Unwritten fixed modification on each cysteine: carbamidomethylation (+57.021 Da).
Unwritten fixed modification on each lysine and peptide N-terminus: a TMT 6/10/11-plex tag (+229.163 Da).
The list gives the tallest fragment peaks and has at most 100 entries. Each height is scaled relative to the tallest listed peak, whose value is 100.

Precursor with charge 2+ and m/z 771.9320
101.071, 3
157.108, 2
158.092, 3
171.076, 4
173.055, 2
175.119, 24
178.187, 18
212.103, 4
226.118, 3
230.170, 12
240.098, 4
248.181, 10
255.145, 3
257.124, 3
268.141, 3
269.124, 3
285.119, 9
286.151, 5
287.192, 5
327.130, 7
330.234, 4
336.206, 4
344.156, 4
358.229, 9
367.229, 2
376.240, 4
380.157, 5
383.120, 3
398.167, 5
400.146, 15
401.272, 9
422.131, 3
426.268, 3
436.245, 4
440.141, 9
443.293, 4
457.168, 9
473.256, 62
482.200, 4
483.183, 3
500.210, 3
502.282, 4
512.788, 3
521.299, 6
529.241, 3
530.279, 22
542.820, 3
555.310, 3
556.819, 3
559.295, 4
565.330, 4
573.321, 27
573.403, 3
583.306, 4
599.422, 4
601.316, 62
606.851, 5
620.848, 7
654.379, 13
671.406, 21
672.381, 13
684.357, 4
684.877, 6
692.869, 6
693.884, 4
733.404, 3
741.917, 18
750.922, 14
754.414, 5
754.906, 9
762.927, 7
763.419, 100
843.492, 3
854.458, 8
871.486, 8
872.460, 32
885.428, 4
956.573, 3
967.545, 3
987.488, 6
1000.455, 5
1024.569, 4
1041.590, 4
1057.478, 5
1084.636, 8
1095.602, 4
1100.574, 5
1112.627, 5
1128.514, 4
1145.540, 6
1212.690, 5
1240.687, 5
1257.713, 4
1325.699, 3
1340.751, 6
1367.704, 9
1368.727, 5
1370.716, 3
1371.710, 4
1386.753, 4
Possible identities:
1. GRLDAELGAQQR (confidence 0.99)
Modifications: only the fixed ones
Calculated monoisotopic mass: 1541.8477 Da
Precursor mass error: +1.1 ppm
Share of listed intensity explained: 41%
Bonds covered: 10 of 11
Protein: Synemin (SYNM, O15061)
Residues whose order the peaks leave open: A5-E6
Assigned peaks: {"Imm-Q": 101.071, "y1-H2O": 157.108, "y1-NH3": 158.092, "y1": 175.119, "intact tag": 230.170, "int GAQ": 257.124, "y2-NH3": 286.151, "b1": 287.192, "b2-NH3": 426.268, "b6 2+": 436.245, "b2": 443.293, "b8-NH3 2+": 512.788, "b8 2+": 521.299, "b9 2+": 556.819, "y5": 559.295, "b10 2+": 620.848, "b4-NH3": 654.379, "b4": 671.406, "y6": 672.381, "b11 2+": 684.877, "precursor-H2O 2+": 762.927, "precursor-NH3 2+": 763.419, "a6": 843.492, "b6-NH3": 854.458, "b6": 871.486, "y8": 872.460, "b7-NH3": 967.545, "y9": 987.488, "b8-NH3": 1024.569, "b8": 1041.590, "a9": 1084.636, "b9-NH3": 1095.602, "y10": 1100.574, "b9": 1112.627, "a10": 1212.690, "b10": 1240.687}

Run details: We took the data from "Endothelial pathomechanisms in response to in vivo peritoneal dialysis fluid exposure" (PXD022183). Material from Homo sapiens was analysed. The digestion used trypsin. Instrument used: Q Exactive. Fragmentation used: HCD.